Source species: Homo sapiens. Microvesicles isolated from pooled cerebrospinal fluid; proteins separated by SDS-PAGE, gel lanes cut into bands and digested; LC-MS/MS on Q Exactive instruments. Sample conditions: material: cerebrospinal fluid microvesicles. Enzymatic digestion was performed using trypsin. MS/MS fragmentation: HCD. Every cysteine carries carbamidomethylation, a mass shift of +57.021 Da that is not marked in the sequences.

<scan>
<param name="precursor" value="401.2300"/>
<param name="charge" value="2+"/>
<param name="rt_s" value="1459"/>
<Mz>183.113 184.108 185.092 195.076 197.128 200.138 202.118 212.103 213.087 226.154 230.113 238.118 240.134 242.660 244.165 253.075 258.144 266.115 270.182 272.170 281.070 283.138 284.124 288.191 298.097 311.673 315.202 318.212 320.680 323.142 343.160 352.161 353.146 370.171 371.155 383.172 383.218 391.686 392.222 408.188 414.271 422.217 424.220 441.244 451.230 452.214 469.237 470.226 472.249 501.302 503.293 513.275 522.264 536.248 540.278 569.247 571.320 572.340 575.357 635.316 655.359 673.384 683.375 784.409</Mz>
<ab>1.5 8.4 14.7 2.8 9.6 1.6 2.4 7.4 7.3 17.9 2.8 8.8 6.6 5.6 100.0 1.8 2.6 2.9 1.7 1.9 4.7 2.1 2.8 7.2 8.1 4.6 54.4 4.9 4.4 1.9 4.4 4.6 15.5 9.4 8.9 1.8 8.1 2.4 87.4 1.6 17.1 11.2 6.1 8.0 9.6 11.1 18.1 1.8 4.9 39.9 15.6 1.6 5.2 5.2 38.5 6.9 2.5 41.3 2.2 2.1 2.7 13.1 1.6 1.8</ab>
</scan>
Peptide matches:
1. QTASVAPK	strong, 90%
PTMs: none
Formula: C34H60N10O12
Calculated mass: 800.4392 Da
Precursor error: +7.8 ppm
Explained intensity: 67%
Cleavages seen: 6 of 7
Organism: Homo sapiens
Order not fixed by the main ion series: P7-K8
Fragment assignments: 244.165 (y2+), 392.222 (p-H2O++), 315.202 (y3+), 572.340 (y6+), 501.302 (y5+), 540.278 (b6-H2O+), 469.237 (b5-H2O+), 226.154 (y2-H2O+), 414.271 (y4+), 673.384 (y7+), 370.171 (b4-H2O+), 371.155 (b4-NH3+), 212.103 (b2-H2O+), 213.087 (b2-NH3+), 240.134 (internal ASV-H2O), 230.113 (b2+), 284.124 (b3-NH3+), 258.144 (internal ASV), 202.118 (a2+), 283.138 (b3-H2O+), 470.226 (b5-NH3+)